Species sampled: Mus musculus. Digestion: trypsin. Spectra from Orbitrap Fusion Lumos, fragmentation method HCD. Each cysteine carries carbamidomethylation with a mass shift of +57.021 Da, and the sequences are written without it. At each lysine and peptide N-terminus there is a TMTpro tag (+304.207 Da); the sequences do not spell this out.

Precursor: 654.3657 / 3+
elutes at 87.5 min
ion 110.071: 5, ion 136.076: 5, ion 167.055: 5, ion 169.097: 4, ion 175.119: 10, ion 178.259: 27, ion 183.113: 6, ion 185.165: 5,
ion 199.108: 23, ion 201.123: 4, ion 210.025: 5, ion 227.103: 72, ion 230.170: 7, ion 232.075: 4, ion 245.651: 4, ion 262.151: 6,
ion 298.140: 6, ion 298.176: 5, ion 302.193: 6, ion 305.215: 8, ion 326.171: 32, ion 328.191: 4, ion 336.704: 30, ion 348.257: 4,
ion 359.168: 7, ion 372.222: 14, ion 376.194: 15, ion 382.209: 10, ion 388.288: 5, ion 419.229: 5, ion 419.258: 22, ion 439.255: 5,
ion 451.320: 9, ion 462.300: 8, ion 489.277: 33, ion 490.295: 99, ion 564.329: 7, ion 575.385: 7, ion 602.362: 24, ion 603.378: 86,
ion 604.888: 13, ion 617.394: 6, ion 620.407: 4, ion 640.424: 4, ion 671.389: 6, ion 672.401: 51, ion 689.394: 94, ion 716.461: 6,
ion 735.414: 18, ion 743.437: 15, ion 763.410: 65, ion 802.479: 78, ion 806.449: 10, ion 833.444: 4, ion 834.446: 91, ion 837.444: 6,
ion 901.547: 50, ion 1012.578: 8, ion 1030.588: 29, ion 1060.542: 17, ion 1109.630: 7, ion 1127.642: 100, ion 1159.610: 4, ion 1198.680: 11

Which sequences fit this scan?
NALCAPEVISLINSR
Probability: 0.99

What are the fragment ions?
169.097 int(AP) | 175.119 y1 | 183.113 int(IS-H2O) | 199.108 int(PE-CO) | 201.123 int(IS) | 227.103 int(PE) | 232.075 int(CA) | 262.151 y2 | 298.140 int(APE) | 305.215 tag ion | 326.171 int(PEV) | 359.168 y3-NH3 | 376.194 y3 | 419.258 b1 | 439.255 int(PEVI) | 462.300 a2 | 489.277 y4 | 490.295 b2 | 564.329 y10++ | 575.385 a3 | 602.362 y5 | 603.378 b3 | 671.389 y6-H2O | 689.394 y6 | 735.414 a4 | 763.410 b4 | 802.479 y7 | 806.449 a5 | 834.446 b5 | 901.547 y8 | 1012.578 y9-H2O | 1030.588 y9 | 1060.542 b7 | 1109.630 y10-H2O | 1127.642 y10 | 1159.610 b8 | 1198.680 y11

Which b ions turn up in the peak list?
b1, b2, b3, b4, b5, b7 and b8.

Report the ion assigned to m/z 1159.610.
m/z 1159.610: b8, the first 8 residues (NALCAPEV), charge 1+.

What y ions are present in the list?
y1, y2, y3, y4, y5, y6, y7, y8, y9, y10 and y11.

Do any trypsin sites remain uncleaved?
None.